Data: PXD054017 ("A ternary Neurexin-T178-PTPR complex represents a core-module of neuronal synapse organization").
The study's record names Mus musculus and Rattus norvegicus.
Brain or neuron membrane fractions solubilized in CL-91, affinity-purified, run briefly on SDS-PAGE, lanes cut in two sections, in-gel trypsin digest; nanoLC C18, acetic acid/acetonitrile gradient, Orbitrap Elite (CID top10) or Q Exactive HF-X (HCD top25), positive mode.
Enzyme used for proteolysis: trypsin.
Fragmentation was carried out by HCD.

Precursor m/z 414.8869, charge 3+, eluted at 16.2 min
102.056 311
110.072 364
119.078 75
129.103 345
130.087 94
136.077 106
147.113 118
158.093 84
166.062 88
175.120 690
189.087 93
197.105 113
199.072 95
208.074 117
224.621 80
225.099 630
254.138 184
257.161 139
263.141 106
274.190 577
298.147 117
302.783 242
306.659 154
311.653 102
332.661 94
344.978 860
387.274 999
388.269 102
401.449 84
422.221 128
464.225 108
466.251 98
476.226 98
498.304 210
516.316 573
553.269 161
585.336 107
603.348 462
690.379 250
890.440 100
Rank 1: SHKAESSELVR (prob. 99%)
Modified residues: none; Molecular formula: C51H87N17O19; Monoisotopic mass: 1241.6364 Da; Error: +2.0 ppm; Intensity explained: 62%; Backbone bonds with an ion: 7 of 10; From protein: Transmembrane prolyl 4-hydroxylase (P4htm, A6I372); Organism: Rattus norvegicus; Observed mass: 1241.639 Da; Order taken from the database: S1-H2, K3-E5
Fragment annotation: imm. E at 102.056, imm. H at 110.072, y1-17 at 158.093, y1 at 175.120, a2 at 197.105, b2 at 225.099, y2-17 at 257.161, y2 at 274.190, b6-18^2+ at 311.653, y3 at 387.274, b9-18^2+ at 476.226, y4-18 at 498.304, y4 at 516.316, b5 at 553.269, y5-18 at 585.336, y5 at 603.348, y6 at 690.379